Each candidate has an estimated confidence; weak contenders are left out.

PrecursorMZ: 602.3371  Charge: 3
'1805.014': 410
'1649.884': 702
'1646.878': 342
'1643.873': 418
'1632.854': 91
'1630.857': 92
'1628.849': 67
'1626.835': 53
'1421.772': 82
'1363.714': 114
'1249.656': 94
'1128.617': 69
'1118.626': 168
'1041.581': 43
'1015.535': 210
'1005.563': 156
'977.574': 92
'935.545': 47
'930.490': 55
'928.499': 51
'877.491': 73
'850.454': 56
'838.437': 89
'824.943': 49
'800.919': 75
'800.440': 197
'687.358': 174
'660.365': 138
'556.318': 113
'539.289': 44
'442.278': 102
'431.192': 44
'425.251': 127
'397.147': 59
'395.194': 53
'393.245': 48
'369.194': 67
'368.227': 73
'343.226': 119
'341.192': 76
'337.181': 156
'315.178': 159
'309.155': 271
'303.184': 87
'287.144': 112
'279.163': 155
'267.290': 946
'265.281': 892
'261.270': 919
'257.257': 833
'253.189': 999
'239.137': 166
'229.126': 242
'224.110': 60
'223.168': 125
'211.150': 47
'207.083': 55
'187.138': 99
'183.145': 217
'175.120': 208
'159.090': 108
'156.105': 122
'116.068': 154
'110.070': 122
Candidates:
1) [TMTpro]-RDTLSQLMNGPIR (90%)
PTMs: a TMTpro tag on the N-terminus; Formula: C70[13C]7H134N22[15N]2O23S; Precursor error: -3.1 ppm; Matched intensity: 15%; Cleavages seen: 8 of 12; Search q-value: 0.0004; Precursor neutral mass: 1803.989 Da; Cleavage: one end was not made by the enzyme
Peak identities:
m/z 175.120: y1
m/z 368.227: y3-NH3
m/z 425.251: y4-NH3
m/z 442.278: y4
m/z 539.289: y5-NH3
m/z 556.318: y5
m/z 660.365: b3-NH3
m/z 687.358: y6
m/z 800.440: y7
m/z 877.491: b5
m/z 928.499: y8
m/z 1005.563: b6
m/z 1015.535: y9
m/z 1128.617: y10
m/z 1363.714: b9

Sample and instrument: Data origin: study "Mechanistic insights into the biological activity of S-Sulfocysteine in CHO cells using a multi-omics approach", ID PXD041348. The sample was obtained from Cricetulus griseus. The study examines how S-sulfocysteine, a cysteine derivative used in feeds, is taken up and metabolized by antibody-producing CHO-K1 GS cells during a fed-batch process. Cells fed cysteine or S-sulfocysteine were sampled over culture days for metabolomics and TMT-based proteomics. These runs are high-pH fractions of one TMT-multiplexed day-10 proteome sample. Conditions of this sample: run type: fraction series; strain: CHO-K1 GS; material: cells; extract: tryptic peptides, high pH reversed-phase fraction; fraction: fraction 4. The protease here was trypsin. Tandem mass spectra were obtained on timsTOF Pro.